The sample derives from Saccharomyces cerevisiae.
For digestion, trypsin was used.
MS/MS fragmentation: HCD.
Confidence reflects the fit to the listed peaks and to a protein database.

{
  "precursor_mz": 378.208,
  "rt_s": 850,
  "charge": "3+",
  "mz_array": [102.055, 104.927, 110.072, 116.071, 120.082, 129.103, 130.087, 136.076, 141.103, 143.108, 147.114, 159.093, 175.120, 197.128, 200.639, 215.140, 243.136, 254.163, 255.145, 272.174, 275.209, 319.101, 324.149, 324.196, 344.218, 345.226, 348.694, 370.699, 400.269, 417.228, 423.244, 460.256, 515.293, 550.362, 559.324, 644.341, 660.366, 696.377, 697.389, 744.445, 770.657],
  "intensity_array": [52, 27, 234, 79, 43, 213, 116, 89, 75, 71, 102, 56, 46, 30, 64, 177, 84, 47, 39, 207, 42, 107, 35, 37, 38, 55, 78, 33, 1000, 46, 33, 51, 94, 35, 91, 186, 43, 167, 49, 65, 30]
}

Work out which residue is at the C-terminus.
Arginine, written R.

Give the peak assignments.
imm(H) = 110.07 | a2 = 272.17 | y6 = 696.38 | y5 = 559.32 | y6++ = 348.69 | imm(W) = 159.09 | y3 = 345.23 | y4 = 460.26 | y7++ = 417.23 | y1 = 175.12

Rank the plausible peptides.
#1 LWHHVDVAR, probability 0.99

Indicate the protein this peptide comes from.
Large ribosomal subunit protein uL13m (MRPL23, Q12487), residues 15 to 23.

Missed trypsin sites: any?
None were missed.